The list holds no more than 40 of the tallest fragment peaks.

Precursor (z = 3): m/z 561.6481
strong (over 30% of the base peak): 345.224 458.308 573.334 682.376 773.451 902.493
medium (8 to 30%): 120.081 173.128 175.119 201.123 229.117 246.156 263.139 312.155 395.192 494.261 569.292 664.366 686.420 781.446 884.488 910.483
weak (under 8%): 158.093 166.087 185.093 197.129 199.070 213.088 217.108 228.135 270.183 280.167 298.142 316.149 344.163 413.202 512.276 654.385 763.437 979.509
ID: DPVTVGLVESLDLVAR
Confidence in the match: confident
PTMs: none; Molecular formula: C74H127N19O25; Precursor error: -1.5 ppm; Share of listed intensity explained: 89%; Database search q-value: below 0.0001
Matched peaks:
y1	175.119
y2	246.156
y3	345.224
y4	458.308
y5	573.334
y6	686.420
y7	773.451
y8	902.493
b2	213.088
b3	312.155
b4	413.202
b5	512.276
b6	569.292
b7	682.376
b8	781.446
b9	910.483
y1-NH3	158.093
y8-H2O	884.488
b4-H2O	395.192
b5-H2O	494.261
b7-H2O	664.366
b8-H2O	763.437
b10-H2O	979.509
a2	185.093
a7	654.385
int(VT-CO)	173.128
int(PV)	197.129
int(VT)	201.123
int(VE)	229.117
int(VGL)	270.183
int(VES)	316.149

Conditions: Protease: trypsin. Recorded with HCD fragmentation (instrument: Q Exactive).